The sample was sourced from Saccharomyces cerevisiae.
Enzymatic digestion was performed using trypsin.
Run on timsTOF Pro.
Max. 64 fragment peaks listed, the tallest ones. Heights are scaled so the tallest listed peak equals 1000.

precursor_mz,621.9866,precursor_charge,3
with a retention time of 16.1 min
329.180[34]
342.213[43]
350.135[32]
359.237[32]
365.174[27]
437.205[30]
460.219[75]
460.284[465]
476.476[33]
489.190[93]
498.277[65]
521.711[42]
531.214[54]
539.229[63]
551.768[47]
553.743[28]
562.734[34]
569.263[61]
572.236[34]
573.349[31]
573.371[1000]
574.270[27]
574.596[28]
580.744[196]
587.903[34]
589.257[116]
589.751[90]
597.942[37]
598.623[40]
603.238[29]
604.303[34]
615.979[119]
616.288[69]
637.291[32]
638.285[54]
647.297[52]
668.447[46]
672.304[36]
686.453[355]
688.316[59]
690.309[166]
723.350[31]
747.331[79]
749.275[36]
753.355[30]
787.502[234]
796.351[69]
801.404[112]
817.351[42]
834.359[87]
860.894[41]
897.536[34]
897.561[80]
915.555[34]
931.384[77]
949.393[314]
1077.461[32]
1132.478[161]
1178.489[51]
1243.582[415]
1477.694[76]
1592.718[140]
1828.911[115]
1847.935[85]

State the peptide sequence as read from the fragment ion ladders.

Given a precursor m/z of 621.9866 and a charge of 3+, the neutral mass equals 1862.938 Da.

y fragments, read from the C-terminus, starting with one water and one proton (19.018):
y ion 359.237: +340.219 = residues not identified by this step
y ion 460.284: +101.047 = T
y ion 573.371: +113.087 = L/I
y ion 686.453: +113.082 = L/I
y ion 787.502: +101.049 = T
y ion 915.555: +128.053 = Q
The gap from the last y ion to the whole peptide (MH+) is 948.39, which corresponds to residues not identified by this step

b-ion ladder, read starting at the N-terminus, from a single proton (1.007):
b ion 329.180: +328.173 = residues not identified by this step
b ion 460.219: +131.039 = M
b ion 589.257: +129.038 = E
b ion 690.309: +101.052 = T
b ion 747.331: +57.022 = G
b ion 834.359: +87.028 = S
b ion 949.393: +115.034 = D
b ion 1077.461: +128.068 = Q
b ion 1178.489: +101.028 = T

Sequence with mass gaps: <328.173>METGSDQTLLT<340.219>. L stands for leucine or isoleucine, which have the same mass.

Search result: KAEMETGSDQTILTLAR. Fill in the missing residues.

328.173: KAE, 328.175 by calculation
340.219: LAR, 340.222 by calculation
Total: 1862.941 Da calculated, 1862.938 Da from the precursor.

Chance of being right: 0.99
Matched peaks:
m/z 573.371: y5
m/z 460.284: y4
m/z 686.453: y6
m/z 949.393: b9
m/z 787.502: y7
m/z 580.744: b11-H2O^2+
m/z 690.309: b6
m/z 615.979: precursor-H2O^3+
m/z 589.257: b5
m/z 589.751: b11^2+
m/z 834.359: b8
m/z 897.561: y8-H2O
m/z 747.331: b7
m/z 931.384: b9-H2O
m/z 460.219: b4
m/z 539.229: b10^2+
m/z 1178.489: b11
m/z 668.447: y6-H2O
m/z 342.213: y3-NH3
m/z 672.304: b6-H2O
m/z 572.236: b5-NH3
m/z 915.555: y8
m/z 329.180: b3
m/z 359.237: y3
m/z 1077.461: b10
m/z 637.291: b12-H2O^2+
m/z 753.355: b14^2+